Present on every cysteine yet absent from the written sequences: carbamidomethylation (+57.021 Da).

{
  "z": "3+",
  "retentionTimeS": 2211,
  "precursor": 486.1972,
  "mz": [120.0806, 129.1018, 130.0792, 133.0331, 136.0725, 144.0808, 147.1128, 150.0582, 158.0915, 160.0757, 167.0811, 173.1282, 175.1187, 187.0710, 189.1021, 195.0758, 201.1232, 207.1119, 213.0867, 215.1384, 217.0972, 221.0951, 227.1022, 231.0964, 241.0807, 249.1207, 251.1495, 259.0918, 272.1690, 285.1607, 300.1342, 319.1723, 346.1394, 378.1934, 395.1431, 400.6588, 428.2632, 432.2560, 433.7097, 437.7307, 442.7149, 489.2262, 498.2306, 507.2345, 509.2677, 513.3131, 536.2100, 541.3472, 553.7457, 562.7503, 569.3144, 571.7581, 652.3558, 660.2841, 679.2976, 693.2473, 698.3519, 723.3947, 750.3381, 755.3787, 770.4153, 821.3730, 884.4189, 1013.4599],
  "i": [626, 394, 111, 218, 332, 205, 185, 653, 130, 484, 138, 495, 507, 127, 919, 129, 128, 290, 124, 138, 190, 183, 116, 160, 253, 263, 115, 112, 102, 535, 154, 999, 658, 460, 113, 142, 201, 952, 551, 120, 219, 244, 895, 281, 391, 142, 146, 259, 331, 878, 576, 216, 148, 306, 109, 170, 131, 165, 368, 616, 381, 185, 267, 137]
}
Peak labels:
y1: 175.1187
y3: 319.1723
y4: 432.2560
y5: 569.3144
y5^2: 285.1607
y6: 698.3519
y7: 755.3787
y7^2: 378.1934
y8: 884.4189
y8^2: 442.7149
y9: 1013.4599
y9^2: 507.2345
y10^2: 571.7581
y1-17: 158.0915
y8-18^2: 433.7097
y9-18^2: 498.2306
y10-18^2: 562.7503
b2-98: 217.0972
b3-98: 346.1394
int EG: 187.0710
int EE-28: 231.0964
int EE-18: 241.0807
int HL: 251.1495
int EE: 259.0918
immonium F: 120.0806
Putative peptide: S[Phospho]FEEEGEHLGSR
Conf.: very strong
Chemical formula: C57H86N17O26P
Theoretical neutral mass: 1455.5668 Da
Error: +2.1 ppm
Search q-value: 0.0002
Order not shown by the fragments: S1-F2, G10-S11

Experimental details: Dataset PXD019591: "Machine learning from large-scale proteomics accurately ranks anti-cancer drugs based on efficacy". Sampled organism(s): Homo sapiens. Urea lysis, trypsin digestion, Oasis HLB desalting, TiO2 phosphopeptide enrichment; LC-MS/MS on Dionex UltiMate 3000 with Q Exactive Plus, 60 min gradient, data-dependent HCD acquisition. The peptides come from proteins digested with trypsin. Recorded on Q Exactive Plus.